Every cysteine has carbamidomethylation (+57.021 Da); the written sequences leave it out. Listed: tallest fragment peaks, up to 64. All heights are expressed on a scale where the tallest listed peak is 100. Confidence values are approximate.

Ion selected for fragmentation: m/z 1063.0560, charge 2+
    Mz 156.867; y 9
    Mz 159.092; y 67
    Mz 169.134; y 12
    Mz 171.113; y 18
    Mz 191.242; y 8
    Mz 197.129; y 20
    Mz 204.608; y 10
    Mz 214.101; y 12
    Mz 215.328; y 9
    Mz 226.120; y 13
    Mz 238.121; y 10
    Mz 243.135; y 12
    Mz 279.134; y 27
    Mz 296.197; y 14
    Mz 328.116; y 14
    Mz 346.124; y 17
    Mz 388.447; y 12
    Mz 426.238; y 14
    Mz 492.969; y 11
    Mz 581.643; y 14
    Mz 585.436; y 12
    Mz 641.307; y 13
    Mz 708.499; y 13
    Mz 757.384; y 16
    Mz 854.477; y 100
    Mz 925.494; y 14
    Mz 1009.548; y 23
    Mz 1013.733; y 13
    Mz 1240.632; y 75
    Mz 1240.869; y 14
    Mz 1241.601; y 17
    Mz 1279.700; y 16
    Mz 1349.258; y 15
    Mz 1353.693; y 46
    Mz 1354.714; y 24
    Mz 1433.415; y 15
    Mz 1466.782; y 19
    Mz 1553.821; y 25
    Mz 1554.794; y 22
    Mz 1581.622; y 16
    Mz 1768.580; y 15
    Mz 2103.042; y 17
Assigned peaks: 1009.55: y8, 1240.63: y10, 1353.69: y11, 1466.78: y12, 1553.82: y13, 346.12: b3, 854.48: y7-H2O, 328.12: b3-H2O, 641.31: b6-H2O
Best match: ESELLSLLCAHVNEILER [90%]
Calculated monoisotopic mass: 2124.0885 Da | Intensity explained: 38% | Backbone bonds with an ion: 6 of 17 | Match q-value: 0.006 | Observed mass: 2124.097 Da

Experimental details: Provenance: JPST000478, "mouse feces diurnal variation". Fecal metaproteome; shotgun LC-MS/MS on a Q Exactive. The protein sample was treated with trypsin for digestion. Instrument for these spectra: Q Exactive.